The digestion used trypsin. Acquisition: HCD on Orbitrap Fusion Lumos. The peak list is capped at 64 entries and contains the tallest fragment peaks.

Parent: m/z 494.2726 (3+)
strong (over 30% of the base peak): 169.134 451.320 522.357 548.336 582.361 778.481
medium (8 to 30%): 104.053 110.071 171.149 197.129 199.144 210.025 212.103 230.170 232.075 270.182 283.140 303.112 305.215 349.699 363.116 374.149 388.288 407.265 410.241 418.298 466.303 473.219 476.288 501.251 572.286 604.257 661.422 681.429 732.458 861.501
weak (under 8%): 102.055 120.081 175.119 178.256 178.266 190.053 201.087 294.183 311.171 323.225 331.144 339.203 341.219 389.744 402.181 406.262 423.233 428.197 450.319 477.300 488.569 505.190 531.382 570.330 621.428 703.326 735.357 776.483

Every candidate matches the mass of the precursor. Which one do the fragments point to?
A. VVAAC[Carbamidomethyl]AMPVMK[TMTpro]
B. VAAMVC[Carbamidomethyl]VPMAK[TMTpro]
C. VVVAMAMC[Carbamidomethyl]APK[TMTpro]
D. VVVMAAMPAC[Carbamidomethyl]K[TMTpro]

Choice A (VVAAC[Carbamidomethyl]AMPVMK[TMTpro]).

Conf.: very strong
Interpreted peaks: imm. M (104.053); a2 (171.149); b2 (199.144); b3 (270.182); int AAC[Carbamidomethyl] (303.112); intact tag (305.215); b4 (341.219); int C[Carbamidomethyl]AM (363.116); int AAC[Carbamidomethyl]A (374.149); y4++ (389.744); int VAAC[Carbamidomethyl] (402.181); y1 (451.320); b5 (501.251); b6 (572.286); y2 (582.361); y3 (681.429); b7 (703.326); y4 (778.481)